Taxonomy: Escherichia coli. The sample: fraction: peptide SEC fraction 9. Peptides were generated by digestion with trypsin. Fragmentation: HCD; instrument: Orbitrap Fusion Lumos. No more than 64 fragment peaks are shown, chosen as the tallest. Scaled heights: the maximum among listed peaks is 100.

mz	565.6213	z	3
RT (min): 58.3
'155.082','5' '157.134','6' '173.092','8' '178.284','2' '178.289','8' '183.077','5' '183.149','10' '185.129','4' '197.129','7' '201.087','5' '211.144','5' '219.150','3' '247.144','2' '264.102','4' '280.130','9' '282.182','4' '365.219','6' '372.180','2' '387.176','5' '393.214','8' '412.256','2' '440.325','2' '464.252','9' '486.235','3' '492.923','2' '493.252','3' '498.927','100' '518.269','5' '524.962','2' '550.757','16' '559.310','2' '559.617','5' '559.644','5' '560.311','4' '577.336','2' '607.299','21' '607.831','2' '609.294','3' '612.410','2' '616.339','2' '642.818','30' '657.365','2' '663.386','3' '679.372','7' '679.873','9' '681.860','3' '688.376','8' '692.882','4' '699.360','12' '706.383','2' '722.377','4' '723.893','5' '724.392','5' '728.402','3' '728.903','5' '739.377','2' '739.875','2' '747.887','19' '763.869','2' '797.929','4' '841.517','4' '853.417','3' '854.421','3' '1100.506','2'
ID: EAPLAIELDHDKVMN
Certainty: 0.99
Close rivals: none found
PTMs: none; Chemical formula: C73H119N19O25S; Theoretical neutral mass: 1693.8345 Da; Error: +4.4 ppm; Bonds covered: 8 of 14; Protein: Large ribosomal subunit protein bL25 (rplY, Q8XE69); Position in protein: 35-49; Organism: Escherichia coli; Neutral mass: 1693.842 Da; Termini: one end was not made by the enzyme; Order not shown by the fragments: E1-A2, L8-D9, H10-V13, M14-N15
Matched peaks: y_2 = 264.102, y_6²⁺ = 372.180, y_8²⁺ = 486.235, y_9 = 1100.506, y_9²⁺ = 550.757, y_10²⁺ = 607.299, y_11²⁺ = 642.818, y_12²⁺ = 699.360, y_13²⁺ = 747.887, y_13³⁺ = 498.927, b_2 = 201.087, b_7 = 724.392, y_13-NH3²⁺ = 739.377, b_2-H2O = 183.077, b_3-H2O = 280.130, b_4-H2O = 393.214, b_5-H2O = 464.252, b_6-H2O = 577.336, b_7-H2O = 706.383, a_2 = 173.092, parent-H2O³⁺ = 559.617, internal APL = 282.182, y_13-NH3²⁺+i = 739.875